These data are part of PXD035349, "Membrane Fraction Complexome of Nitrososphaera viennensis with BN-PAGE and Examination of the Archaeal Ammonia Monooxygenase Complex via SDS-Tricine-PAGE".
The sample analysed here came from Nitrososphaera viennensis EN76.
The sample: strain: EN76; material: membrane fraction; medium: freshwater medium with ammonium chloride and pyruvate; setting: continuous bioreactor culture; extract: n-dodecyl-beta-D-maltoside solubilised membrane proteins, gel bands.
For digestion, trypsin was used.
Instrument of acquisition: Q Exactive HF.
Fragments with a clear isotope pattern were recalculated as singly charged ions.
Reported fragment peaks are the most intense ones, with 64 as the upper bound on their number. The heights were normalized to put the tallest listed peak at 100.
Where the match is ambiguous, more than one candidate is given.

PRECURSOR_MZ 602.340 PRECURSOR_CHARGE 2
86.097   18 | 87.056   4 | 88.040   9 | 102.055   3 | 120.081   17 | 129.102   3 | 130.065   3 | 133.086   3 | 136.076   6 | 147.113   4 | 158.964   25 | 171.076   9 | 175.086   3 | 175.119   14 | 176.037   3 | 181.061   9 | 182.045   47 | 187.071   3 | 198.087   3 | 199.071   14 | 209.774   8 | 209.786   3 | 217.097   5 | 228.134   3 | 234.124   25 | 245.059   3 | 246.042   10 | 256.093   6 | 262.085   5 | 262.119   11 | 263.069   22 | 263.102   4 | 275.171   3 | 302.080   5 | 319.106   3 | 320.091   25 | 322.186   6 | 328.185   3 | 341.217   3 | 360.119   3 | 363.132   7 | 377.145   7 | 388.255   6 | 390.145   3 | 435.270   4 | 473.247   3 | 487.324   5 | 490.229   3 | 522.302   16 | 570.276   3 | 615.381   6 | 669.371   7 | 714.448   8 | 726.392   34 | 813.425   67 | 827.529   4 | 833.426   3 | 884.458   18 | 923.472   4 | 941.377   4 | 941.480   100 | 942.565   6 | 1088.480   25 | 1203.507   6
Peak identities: immonium L/I (86.097) | a1 (87.056) | immonium D (88.040) | immonium F (120.081) | y1-H2O (129.102) | y1 (147.113) | a2 (234.124) | b2 (262.119) | y2 (275.171) | b3-NH3 (360.119) | b3 (377.145) | y3 (388.255) | y4 (487.324) | b4 (490.229) | y5 (615.381) | y6 (714.448) | y7 (827.529) | y8 (942.565)
Sequence: NFDLVQVLQK, 0.99
Mods: none
Formula: C55H90N14O16
Backbone bonds with an ion: 8 of 9
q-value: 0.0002
Taxon: Nitrososphaera viennensis
Order not shown by the fragments: N1-F2